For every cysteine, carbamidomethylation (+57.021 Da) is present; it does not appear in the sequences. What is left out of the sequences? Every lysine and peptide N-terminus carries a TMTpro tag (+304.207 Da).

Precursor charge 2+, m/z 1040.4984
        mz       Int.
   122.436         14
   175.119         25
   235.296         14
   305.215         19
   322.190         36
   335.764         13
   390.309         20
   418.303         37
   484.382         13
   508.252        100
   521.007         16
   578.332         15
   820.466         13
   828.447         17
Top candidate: ICIESCNLYDGEFR - 90%
Theoretical neutral mass: 2078.9726 Da
Mass error: +4.6 ppm
Share of listed intensity explained: 75%
Cleavages seen: 6 of 13
Protein's organism: Mus musculus
Observed mass: 2078.982 Da
Marked peaks: 508.252: y4+ | 418.303: b1+ | 322.190: y2+ | 175.119: y1+ | 390.309: a1+ | 305.215: whole tag | 578.332: b2+ | 820.466: b4+

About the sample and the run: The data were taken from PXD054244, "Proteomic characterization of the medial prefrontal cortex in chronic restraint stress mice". Biological source: Mus musculus. Sample details: material: medial prefrontal cortex. Protein cleavage by trypsin. The instrument was Orbitrap Fusion Lumos.